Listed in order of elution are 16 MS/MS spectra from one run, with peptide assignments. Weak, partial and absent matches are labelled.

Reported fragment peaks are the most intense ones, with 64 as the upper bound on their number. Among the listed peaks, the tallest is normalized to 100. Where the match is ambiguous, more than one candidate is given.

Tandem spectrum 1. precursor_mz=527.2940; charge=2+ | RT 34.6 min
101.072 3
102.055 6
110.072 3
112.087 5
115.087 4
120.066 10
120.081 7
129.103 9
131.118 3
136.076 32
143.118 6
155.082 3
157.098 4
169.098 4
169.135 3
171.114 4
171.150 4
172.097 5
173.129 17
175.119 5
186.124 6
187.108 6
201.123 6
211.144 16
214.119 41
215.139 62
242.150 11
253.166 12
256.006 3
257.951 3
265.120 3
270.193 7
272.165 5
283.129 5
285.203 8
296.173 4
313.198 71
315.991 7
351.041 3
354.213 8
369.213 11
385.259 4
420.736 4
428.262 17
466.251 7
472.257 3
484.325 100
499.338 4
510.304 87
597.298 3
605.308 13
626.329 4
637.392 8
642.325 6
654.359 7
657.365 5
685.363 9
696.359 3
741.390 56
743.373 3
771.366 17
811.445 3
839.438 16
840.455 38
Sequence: GGVVSREPGPV (strong, 90%)
What each peak is: 215.139 -> y2, 369.213 -> y4, 654.359 -> y6, 741.390 -> y7, 840.455 -> y8, 420.736 -> y8++, 214.119 -> b3, 685.363 -> b7, 839.438 -> b9, 186.124 -> a3, 657.365 -> a7, 811.445 -> a9, 102.055 -> imm. E, 112.087 -> imm. R-NH3

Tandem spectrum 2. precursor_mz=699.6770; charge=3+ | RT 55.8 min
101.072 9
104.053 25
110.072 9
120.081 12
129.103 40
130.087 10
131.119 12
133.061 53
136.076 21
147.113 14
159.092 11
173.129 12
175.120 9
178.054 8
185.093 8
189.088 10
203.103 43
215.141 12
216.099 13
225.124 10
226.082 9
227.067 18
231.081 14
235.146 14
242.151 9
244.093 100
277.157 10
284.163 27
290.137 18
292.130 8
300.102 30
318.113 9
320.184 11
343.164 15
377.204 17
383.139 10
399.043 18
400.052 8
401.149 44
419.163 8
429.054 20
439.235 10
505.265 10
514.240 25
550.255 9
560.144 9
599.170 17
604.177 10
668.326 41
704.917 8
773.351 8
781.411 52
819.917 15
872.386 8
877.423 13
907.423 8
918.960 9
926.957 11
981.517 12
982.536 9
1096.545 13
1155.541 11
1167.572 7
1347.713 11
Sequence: DQVDTKNQADSIIYQTEK isolated at M+1 (very strong, 99%)
What each peak is: 147.113 -> y1, 377.204 -> y3, 505.265 -> y4, 668.326 -> y5, 781.411 -> y6, 981.517 -> y8, 1096.545 -> y9, 1167.572 -> y10, 819.917 -> y14++, 877.423 -> y15++, 926.957 -> y16++, 244.093 -> b2, 343.164 -> b3, 129.103 -> y1-H2O, 130.087 -> y1-NH3, 439.235 -> y7-NH3++, 226.082 -> b2-H2O, 227.067 -> b2-NH3, 216.099 -> a2, 101.072 -> imm. Q, 136.076 -> imm. Y

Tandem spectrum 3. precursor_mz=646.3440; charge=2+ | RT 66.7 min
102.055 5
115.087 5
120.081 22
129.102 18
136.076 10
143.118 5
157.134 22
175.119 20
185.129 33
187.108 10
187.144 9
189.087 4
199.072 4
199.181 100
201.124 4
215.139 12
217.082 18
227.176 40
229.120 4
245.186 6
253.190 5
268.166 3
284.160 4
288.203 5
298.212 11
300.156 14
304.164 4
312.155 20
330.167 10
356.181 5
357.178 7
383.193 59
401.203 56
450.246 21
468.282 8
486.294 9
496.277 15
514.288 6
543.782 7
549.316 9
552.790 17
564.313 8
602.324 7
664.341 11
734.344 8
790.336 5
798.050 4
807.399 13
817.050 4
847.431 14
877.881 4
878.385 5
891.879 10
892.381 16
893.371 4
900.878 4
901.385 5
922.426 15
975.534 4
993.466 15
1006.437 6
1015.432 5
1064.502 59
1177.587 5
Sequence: IIAADNELFER isolated at M+1 (strong, 90%)
What each peak is: 175.119 -> y1, 304.164 -> y2, 564.313 -> y4, 807.399 -> y6, 922.426 -> y7, 993.466 -> y8, 1064.502 -> y9, 1177.587 -> y10, 227.176 -> b2, 298.212 -> b3, 199.181 -> a2, 357.178 -> int NEL, 102.055 -> imm. E, 120.081 -> imm. F

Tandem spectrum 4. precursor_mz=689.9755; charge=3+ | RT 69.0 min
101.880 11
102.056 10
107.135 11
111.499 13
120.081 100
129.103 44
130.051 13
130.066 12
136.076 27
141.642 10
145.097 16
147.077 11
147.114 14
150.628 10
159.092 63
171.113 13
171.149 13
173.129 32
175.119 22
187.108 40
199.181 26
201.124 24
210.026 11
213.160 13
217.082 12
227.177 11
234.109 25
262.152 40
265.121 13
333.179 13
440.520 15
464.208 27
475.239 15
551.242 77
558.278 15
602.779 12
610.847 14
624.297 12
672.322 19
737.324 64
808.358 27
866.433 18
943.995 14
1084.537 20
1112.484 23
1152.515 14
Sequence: SLEGHSEGISDFAWSSDSR isolated at M+1 (strong, 90%)
What each peak is: 175.119 -> y1, 262.152 -> y2, 464.208 -> y4, 551.242 -> y5, 737.324 -> y6, 808.358 -> y7, 201.124 -> b2, 1112.484 -> b11, 173.129 -> a2, 171.113 -> int GI, 217.082 -> int SE, 102.056 -> imm. E, 120.081 -> imm. F, 159.092 -> imm. W

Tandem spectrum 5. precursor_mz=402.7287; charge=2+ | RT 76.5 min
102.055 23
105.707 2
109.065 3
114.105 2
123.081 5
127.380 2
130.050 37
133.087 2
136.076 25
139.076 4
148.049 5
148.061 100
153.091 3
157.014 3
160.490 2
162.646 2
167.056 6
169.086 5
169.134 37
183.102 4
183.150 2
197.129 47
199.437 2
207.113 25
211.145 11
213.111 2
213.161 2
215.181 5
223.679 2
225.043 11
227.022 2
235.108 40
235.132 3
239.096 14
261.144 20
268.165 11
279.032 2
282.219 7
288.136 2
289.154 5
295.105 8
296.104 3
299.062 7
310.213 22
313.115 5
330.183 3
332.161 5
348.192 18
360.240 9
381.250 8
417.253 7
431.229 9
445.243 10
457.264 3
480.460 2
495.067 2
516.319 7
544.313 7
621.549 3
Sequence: AYLPVIE (strong, 95%)
What each peak is: 148.061 -> y1, 261.144 -> y2, 457.264 -> y4, 235.108 -> b2, 348.192 -> b3, 445.243 -> b4, 544.313 -> b5, 130.050 -> y1-H2O, 330.183 -> b3-H2O, 207.113 -> a2, 417.253 -> a4, 516.319 -> a5, 169.134 -> int PV-CO, 183.150 -> int LP-CO, 197.129 -> int PV, 211.145 -> int LP, 213.161 -> int VI, 310.213 -> int LPV, 102.055 -> imm. E, 136.076 -> imm. Y

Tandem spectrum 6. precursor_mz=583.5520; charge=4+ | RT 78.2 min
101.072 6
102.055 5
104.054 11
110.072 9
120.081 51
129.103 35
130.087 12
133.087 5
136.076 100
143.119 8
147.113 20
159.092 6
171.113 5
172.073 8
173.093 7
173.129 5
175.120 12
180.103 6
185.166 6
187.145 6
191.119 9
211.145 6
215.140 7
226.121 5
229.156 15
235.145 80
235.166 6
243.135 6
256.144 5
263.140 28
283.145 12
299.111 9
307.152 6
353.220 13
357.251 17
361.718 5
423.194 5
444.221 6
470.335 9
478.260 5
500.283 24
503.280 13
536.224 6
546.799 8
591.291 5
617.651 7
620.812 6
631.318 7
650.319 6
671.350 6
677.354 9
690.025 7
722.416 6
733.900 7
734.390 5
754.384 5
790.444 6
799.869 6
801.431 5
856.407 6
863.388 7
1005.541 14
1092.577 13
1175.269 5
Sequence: VYFADKEGNTISPWHDIPLK isolated at M+1 (strong, 90%)
What each peak is: 147.113 -> y1, 357.251 -> y3, 470.335 -> y4, 722.416 -> y6, 361.718 -> y6++, 503.280 -> y8++, 1092.577 -> y9, 546.799 -> y9++, 690.025 -> y18+++, 263.140 -> b2, 129.103 -> y1-H2O, 130.087 -> y1-NH3, 235.145 -> a2, 172.073 -> int GN, 187.145 -> int TI-CO, 211.145 -> int IP, 215.140 -> int TI, 536.224 -> int PWHD, 102.055 -> imm. E, 110.072 -> imm. H, 120.081 -> imm. F, 136.076 -> imm. Y, 159.092 -> imm. W

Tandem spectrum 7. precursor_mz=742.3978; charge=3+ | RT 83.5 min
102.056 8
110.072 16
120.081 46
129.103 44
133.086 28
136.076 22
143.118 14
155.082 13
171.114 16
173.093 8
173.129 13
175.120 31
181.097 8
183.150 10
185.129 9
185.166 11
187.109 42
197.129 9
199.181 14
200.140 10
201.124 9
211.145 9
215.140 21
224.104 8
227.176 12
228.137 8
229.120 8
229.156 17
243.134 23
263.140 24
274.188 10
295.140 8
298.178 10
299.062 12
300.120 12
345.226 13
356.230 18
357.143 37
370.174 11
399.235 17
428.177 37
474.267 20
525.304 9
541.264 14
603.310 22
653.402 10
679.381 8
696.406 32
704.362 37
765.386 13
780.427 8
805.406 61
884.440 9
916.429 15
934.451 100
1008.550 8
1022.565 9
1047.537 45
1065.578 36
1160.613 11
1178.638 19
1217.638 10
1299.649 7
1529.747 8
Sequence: no peptide assigned

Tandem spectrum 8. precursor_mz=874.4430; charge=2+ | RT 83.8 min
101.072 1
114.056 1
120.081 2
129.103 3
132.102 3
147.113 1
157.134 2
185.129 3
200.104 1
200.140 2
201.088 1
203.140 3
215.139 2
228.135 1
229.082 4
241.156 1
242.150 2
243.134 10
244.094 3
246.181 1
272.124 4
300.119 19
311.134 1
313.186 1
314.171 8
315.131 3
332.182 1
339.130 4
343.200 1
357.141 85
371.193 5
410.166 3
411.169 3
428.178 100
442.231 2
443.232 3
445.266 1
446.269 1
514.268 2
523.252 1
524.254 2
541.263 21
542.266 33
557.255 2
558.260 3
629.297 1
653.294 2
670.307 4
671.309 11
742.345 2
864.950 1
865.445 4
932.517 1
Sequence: unassigned

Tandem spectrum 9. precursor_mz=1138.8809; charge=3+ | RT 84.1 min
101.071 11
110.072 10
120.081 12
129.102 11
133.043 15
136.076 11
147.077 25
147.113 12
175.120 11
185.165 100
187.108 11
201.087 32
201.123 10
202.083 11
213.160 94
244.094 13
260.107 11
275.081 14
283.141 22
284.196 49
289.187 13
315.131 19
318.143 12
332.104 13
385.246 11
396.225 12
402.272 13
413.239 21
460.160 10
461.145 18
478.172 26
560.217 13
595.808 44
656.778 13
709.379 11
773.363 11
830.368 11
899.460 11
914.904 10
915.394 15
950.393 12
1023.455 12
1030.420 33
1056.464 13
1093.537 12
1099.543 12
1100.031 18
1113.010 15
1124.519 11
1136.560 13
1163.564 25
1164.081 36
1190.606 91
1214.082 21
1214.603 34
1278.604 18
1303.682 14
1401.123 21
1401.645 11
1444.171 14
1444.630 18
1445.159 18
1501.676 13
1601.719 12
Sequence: LVAEN(+0.98)SDEETGAC(+57.02)QIHLQDIPGGTEAFELAAK (moderate, 65%); alternatively LVAENSDEETGAC(+57.02)QIHLQDIPGGTEAFELAAK isolated at M+1 (very weak, 20%); alternatively another sequence or form (very weak, 15%)
Deamidation and a 13C precursor both add about 1 Da.
What each peak is, assuming the first: 147.113 -> y1, 289.187 -> y3, 402.272 -> y4, 1093.537 -> y11, 1190.606 -> y12, 595.808 -> y12++, 1303.682 -> y13, 1099.543 -> y20++, 1163.564 -> y22++, 1214.082 -> y23++, 1278.604 -> y24++, 1444.171 -> y27++, 1501.676 -> y28++, 1601.719 -> y30++, 213.160 -> b2, 284.196 -> b3, 413.239 -> b4, 1056.464 -> b19++, 1113.010 -> b20++, 129.102 -> y1-H2O, 201.123 -> y2-NH3, 385.246 -> y4-NH3, 185.165 -> a2, 201.087 -> int AE, 244.094 -> int QD, 101.071 -> imm. Q, 110.072 -> imm. H, 120.081 -> imm. F, 133.043 -> imm. C(cam)

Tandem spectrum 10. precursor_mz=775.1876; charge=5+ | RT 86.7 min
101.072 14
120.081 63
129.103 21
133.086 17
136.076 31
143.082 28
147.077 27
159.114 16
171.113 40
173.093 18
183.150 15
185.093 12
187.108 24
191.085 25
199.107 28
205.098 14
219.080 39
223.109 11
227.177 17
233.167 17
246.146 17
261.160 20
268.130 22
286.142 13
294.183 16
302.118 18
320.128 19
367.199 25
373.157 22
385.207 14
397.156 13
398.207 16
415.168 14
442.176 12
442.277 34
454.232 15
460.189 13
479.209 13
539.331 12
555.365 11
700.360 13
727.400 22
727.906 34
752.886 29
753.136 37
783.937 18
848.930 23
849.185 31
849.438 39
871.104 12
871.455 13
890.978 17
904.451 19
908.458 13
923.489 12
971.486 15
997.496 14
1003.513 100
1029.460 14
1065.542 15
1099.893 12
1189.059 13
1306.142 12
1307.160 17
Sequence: SMTASPTSVPTQAPHSQSYMDVIAMLERGEKPPGIR isolated at M+2 (strong, 90%)
What each peak is: 442.277 -> y4, 539.331 -> y5, 727.400 -> y13++, 783.937 -> y14++, 871.104 -> y23+++, 1003.513 -> y27+++, 1065.542 -> y29+++, 219.080 -> b2, 320.128 -> b3, 302.118 -> b3-H2O, 373.157 -> b4-H2O, 460.189 -> b5-H2O, 191.085 -> a2, 268.130 -> int SPT-H2O, 286.142 -> int SPT, 385.207 -> int PTSV, 398.207 -> int PTQA, 101.072 -> imm. Q, 136.076 -> imm. Y, 727.906 -> y13++ isotope

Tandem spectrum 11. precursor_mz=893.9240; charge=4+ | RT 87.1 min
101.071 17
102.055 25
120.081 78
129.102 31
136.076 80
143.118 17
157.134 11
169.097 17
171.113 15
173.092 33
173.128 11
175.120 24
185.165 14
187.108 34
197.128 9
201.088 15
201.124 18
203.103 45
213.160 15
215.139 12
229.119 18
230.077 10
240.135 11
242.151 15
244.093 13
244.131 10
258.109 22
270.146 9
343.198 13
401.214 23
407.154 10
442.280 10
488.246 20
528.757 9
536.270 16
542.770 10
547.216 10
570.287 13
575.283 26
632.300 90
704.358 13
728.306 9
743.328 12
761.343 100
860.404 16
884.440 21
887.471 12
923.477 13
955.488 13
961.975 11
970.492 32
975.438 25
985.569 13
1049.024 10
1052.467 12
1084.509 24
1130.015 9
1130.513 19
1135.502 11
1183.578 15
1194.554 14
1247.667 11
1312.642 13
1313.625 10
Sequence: AEGLAQGSGLAEVEFSLDDKISSYQDVEGSSPER isolated at M+2 (strong, 90%)
What each peak is: 175.120 -> y1, 401.214 -> y3, 488.246 -> y4, 575.283 -> y5, 632.300 -> y6, 761.343 -> y7, 860.404 -> y8, 975.438 -> y9, 1130.015 -> y20++, 1194.554 -> y21++, 201.088 -> b2, 258.109 -> b3, 570.287 -> b6, 884.440 -> b10, 955.488 -> b11, 1084.509 -> b12, 1183.578 -> b13, 1312.642 -> b14, 743.328 -> y7-H2O, 173.092 -> a2, 143.118 -> int GL-CO, 171.113 -> int GL, 173.128 -> int SL-CO, 201.124 -> int SL, 229.119 -> int EV, 242.151 -> int GLA, 244.093 -> int QD, 244.131 -> int DK, 407.154 -> int YQD, 101.071 -> imm. Q, 102.055 -> imm. E, 120.081 -> imm. F, 136.076 -> imm. Y, 1130.513 -> y20++ isotope

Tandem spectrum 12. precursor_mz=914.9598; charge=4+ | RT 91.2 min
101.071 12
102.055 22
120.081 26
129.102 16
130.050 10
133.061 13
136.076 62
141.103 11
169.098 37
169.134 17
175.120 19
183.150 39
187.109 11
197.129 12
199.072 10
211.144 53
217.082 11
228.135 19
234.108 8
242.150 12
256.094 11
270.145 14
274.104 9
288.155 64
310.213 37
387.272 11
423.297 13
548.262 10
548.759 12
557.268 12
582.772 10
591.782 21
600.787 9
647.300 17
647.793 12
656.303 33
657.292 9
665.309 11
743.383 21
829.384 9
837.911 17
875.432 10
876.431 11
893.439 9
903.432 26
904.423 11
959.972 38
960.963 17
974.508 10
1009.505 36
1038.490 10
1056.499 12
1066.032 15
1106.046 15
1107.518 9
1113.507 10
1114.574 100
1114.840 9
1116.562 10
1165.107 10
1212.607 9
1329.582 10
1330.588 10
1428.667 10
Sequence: QIEHLNGTYGSEVPLVLMNSFNTHEDTLEIVR isolated at M+1 (very strong, 99%)
What each peak is: 175.120 -> y1, 387.272 -> y3, 974.508 -> y8, 1212.607 -> y10, 837.911 -> y14++, 903.432 -> y15++, 959.972 -> y16++, 1009.505 -> y17++, 1066.032 -> y18++, 1114.574 -> y19++, 743.383 -> y19+++, 242.150 -> b2, 893.439 -> b8, 1056.499 -> b9, 557.268 -> b10++, 600.787 -> b11++, 1329.582 -> b12, 665.309 -> b12++, 1428.667 -> b13, 829.384 -> y14-NH3++, 1106.046 -> y19-NH3++, 875.432 -> b8-H2O, 876.431 -> b8-NH3, 1038.490 -> b9-H2O, 548.262 -> b10-H2O++, 548.759 -> b10-NH3++, 591.782 -> b11-H2O++, 656.303 -> b12-H2O++, 101.071 -> a1, 169.134 -> int VP-CO, 183.150 -> int PL-CO, 197.129 -> int VP, 199.072 -> int SE-H2O, 211.144 -> int PL, 217.082 -> int SE, 228.135 -> int LN, 256.094 -> int GSE-H2O, 274.104 -> int GSE, 310.213 -> int VPL, 423.297 -> int PLVL, 102.055 -> imm. E, 120.081 -> imm. F, 136.076 -> imm. Y, 1330.588 -> b12 isotope

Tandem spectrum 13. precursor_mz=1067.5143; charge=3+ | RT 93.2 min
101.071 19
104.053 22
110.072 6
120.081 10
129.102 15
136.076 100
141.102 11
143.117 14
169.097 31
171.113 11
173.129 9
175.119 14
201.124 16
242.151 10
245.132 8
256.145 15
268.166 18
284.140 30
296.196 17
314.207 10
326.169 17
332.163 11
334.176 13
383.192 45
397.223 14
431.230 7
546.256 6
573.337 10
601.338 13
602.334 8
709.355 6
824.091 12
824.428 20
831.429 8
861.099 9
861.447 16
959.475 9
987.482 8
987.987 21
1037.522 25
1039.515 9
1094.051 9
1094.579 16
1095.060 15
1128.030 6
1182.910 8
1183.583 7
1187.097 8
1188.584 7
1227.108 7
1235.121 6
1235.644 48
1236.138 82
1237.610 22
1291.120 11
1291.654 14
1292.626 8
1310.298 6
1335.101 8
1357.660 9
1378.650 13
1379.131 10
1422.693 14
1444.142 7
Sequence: ISIMSSYYYDLAEKIGGSTC(+57.02)EDEVTVLR isolated at M+1 (weak, 60%); alternatively another sequence or form (weak, 40%)
What each peak is: 175.119 -> y1, 1291.120 -> y22++, 201.124 -> b2, 314.207 -> b3, 296.196 -> b3-H2O, 173.129 -> a2, 332.163 -> int SIM, 104.053 -> imm. M, 136.076 -> imm. Y

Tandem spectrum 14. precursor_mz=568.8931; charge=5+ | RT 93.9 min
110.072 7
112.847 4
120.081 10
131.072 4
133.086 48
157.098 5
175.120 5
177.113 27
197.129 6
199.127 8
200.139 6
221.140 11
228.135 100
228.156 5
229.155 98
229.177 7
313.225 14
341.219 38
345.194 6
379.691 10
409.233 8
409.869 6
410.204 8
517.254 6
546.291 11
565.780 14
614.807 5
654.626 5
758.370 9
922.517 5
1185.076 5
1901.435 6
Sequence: QLDPFLLLDHFSVSPPAGFPDHPHR isolated at M+1 (strong, 90%)
What each peak is: 175.120 -> y1, 409.233 -> y3, 546.291 -> y4, 758.370 -> y6, 379.691 -> y6++, 517.254 -> y9++, 565.780 -> y10++, 409.869 -> y11+++, 1185.076 -> y21-NH3++, 110.072 -> imm. H, 120.081 -> imm. F, 410.204 -> y11+++ isotope

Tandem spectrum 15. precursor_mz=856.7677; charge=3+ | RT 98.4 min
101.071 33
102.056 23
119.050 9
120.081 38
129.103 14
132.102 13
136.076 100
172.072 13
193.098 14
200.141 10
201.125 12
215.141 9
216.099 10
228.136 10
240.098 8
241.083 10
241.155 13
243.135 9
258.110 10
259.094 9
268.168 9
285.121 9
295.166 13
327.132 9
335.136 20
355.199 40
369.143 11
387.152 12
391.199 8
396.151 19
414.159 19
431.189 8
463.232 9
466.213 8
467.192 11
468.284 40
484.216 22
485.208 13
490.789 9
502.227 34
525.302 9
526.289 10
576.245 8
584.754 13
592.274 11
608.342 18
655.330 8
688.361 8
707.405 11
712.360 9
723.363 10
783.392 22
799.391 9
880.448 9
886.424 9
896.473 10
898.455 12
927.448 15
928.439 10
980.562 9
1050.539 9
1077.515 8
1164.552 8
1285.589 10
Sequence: QSQSAPLSVEEQIATIYTGVNGYL (strong, 90%)
What each peak is: 132.102 -> y1, 295.166 -> y2, 723.363 -> y7, 886.424 -> y8, 216.099 -> b2, 431.189 -> b4, 502.227 -> b5, 712.360 -> b7, 799.391 -> b8, 898.455 -> b9, 327.132 -> b3-NH3, 414.159 -> b4-NH3, 484.216 -> b5-H2O, 485.208 -> b5-NH3, 880.448 -> b9-H2O, 101.071 -> a1, 335.136 -> int NGY, 369.143 -> int EEQ-H2O, 387.152 -> int EEQ, 526.289 -> int PLSVE, 655.330 -> int PLSVEE, 102.056 -> imm. E, 136.076 -> imm. Y

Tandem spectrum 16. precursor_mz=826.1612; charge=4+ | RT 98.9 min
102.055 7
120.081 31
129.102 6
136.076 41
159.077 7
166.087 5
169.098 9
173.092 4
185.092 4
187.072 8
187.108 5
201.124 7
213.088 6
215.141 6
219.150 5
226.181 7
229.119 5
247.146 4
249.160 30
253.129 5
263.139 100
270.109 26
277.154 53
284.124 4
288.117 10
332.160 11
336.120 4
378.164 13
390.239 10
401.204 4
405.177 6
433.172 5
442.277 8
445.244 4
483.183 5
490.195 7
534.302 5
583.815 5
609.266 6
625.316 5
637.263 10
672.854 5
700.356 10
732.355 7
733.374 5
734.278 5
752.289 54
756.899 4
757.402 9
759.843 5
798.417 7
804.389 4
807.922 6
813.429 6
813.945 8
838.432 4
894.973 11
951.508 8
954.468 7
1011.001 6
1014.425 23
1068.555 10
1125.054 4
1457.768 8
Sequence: IYLPEGLLDKSDIPAYLTGEVPGDYGFDPF (strong, 90%)
What each peak is: 166.087 -> y1, 263.139 -> y2, 378.164 -> y3, 1014.425 -> y9, 277.154 -> b2, 390.239 -> b3, 672.854 -> b12++, 1457.768 -> b13, 813.429 -> b15++, 894.973 -> b16++, 951.508 -> b17++, 249.160 -> a2, 159.077 -> int TG, 169.098 -> int PA, 185.092 -> int DP-CO, 187.072 -> int EG, 201.124 -> int LD-CO, 213.088 -> int DP, 215.141 -> int LT, 229.119 -> int LD, 270.109 -> int PGD, 284.124 -> int PEG, 288.117 -> int TGE, 332.160 -> int PAY, 336.120 -> int GDY, 401.204 -> int LTGE, 433.172 -> int PGDY, 445.244 -> int IPAY, 483.183 -> int DYGF, 490.195 -> int PGDYG, 625.316 -> int PEGLLD, 637.263 -> int PGDYGF, 102.055 -> imm. E, 120.081 -> imm. F, 136.076 -> imm. Y

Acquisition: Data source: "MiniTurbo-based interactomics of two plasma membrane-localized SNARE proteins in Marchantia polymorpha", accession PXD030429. The sample comes from Marchantia polymorpha. The study sets up miniTurbo-based proximity biotin labelling in the liverwort Marchantia polymorpha, using the plasma membrane SNARE proteins MpSYP12A and MpSYP13B as baits. Streptavidin pulldowns are compared with a Myc co-immunoprecipitation approach to identify candidate interactors of each SNARE. Digest: trypsin. How were the spectra acquired? On Q Exactive, using HCD.